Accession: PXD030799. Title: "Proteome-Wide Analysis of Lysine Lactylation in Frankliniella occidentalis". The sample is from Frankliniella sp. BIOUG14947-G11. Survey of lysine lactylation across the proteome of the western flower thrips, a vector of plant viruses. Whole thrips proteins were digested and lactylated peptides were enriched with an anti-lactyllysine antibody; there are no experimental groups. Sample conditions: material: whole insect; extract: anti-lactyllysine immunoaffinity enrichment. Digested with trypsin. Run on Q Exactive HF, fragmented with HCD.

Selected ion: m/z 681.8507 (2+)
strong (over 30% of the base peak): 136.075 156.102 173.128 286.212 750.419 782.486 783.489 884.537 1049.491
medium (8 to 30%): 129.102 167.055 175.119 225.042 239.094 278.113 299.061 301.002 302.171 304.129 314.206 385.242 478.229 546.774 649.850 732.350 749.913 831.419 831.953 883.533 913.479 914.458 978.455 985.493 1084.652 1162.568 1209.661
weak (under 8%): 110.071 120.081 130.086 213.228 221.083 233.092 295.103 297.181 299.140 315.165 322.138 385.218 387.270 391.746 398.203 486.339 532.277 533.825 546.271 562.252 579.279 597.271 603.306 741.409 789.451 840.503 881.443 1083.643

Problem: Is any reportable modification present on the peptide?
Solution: Yes, this peptide carries lactylation on K1 and oxidation on M4.

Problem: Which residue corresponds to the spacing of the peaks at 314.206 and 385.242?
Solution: Observed 71.036, residue mass 71.037, matched to alanine (A).

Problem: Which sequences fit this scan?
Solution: K(lac)LAM(ox)VEADLER - highly likely

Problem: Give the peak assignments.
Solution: 175.12: y1 +R, 603.31: y5, 732.35: y6 +E, 978.46: y8 +M(ox)V, 1049.49: y9 +A, 1162.57: y10 +L, 314.21: b2 +K(lac)L, 385.24: b3 +A, 532.28: b4 +M(ox), 831.42: b7 +VEA, 914.46: y8-CH4SO, 985.49: y9-CH4SO, 297.18: b2-NH3, 173.13: a1, 286.21: a2, 649.85: precursor-CH4SO 2+